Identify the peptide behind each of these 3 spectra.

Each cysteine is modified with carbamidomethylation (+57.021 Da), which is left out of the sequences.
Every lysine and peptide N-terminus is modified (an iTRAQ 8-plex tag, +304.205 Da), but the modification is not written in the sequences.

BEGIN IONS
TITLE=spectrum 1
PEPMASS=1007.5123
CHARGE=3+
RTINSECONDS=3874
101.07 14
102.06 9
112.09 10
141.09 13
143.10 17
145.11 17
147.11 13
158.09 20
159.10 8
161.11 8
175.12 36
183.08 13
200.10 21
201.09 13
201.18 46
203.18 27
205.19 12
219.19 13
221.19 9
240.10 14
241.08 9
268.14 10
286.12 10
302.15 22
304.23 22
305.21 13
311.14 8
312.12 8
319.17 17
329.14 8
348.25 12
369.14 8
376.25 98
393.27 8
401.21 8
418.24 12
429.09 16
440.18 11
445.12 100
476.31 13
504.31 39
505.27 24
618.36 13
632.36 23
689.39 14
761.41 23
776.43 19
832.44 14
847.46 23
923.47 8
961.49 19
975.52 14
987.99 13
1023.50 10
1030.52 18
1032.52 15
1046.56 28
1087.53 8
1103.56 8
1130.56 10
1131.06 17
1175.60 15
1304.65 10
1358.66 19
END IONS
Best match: AQQEAEAAQRLSEEEAQASAISVGSR
Match confidence: very strong, 99%
Other possibilities: none
Peak labels:
mz,ion
376.25,b1
504.31,b2
175.12,y1
1046.56,y11
505.27,y5
761.41,b4
632.36,b3
847.46,y9
302.15,y3-NH3
200.10,internal AQ
158.09,y1-NH3
776.43,y8
961.49,b6
1030.52,y20^2
319.17,y3
1131.06,y22^2 iso1
1032.52,b7
1175.60,y12
832.44,b5
101.07,Q immonium
975.52,y10
689.39,y7
987.99,b15^2
618.36,y6
183.08,internal EA-H2O
305.21,tag ion
476.31,a2
201.09,internal EA
418.24,y4
348.25,a1
1304.65,y13
112.09,R-NH3 immonium
1023.50,b16^2
1130.56,y22^2
102.06,E immonium
1087.53,b17^2
329.14,internal QEA
401.21,y4-NH3
923.47,b14^2
1103.56,b8
311.14,internal QEA-H2O

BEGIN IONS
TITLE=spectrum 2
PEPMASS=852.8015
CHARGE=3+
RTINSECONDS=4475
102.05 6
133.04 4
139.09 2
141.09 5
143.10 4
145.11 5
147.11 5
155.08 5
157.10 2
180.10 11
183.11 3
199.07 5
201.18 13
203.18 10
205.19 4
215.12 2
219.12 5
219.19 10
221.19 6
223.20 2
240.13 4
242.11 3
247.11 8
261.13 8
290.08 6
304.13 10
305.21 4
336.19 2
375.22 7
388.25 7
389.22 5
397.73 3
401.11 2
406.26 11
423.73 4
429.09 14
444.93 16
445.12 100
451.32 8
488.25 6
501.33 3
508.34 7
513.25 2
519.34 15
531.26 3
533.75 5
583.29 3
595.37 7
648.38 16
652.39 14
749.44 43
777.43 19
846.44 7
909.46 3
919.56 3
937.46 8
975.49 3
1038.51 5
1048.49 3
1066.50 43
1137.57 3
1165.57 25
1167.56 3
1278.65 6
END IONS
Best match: TIEECEVILM(ox)VGLPGSGK
Match confidence: very strong, 99%
Other possibilities: none
Peak labels:
mz,ion
1066.50,b6
749.44,y5
1165.57,b7
777.43,b4
648.38,b3
519.34,b2
652.39,y4
406.26,b1
304.13,internal M(ox)VG
247.11,internal M(ox)V
937.46,b5
261.13,internal LM(ox)
451.32,y1
508.34,y2
595.37,y3
375.22,y5^2
1278.65,b8
290.08,internal EC
102.05,E immonium
155.08,internal PG
1038.51,a6
219.12,internal M(ox)V-CO
305.21,tag ion
133.04,C(cam) immonium
501.33,b2-H2O
1048.49,b6-H2O
1137.57,a7
909.46,a5
242.11,internal PGS
157.10,internal VG

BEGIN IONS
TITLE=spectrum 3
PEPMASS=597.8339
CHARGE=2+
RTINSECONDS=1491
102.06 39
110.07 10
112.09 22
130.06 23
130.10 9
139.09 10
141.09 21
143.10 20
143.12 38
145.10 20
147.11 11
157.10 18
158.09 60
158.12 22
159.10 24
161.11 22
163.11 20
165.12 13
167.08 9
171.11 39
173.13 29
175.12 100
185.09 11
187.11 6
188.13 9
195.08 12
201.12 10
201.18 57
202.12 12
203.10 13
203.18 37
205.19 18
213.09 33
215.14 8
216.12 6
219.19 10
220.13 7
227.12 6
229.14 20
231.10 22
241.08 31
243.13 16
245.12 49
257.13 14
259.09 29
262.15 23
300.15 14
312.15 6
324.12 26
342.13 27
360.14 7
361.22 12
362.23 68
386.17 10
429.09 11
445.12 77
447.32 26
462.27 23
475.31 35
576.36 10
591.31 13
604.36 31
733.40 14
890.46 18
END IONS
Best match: GLEETVSR
Match confidence: strong, 95%
Other possibilities: none
Peak labels:
mz,ion
175.12,y1
362.23,b1
158.09,y1-NH3
245.12,y2-NH3
102.06,E immonium
475.31,b2
604.36,b3
342.13,internal EET-H2O
447.32,a2
262.15,y2
462.27,y4
112.09,R-NH3 immonium
733.40,b4
591.31,y5
361.22,y3
576.36,a3
360.14,internal EET

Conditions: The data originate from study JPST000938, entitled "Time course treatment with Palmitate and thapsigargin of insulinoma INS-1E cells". Taxonomy: Rattus rattus. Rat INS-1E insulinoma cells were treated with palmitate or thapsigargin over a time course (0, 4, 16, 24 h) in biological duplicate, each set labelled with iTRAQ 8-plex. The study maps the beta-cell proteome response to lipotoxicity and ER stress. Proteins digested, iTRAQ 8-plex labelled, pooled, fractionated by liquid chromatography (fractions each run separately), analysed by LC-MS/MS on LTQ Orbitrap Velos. Proteins were cut into peptides with trypsin. Measured on LTQ Orbitrap Velos (HCD).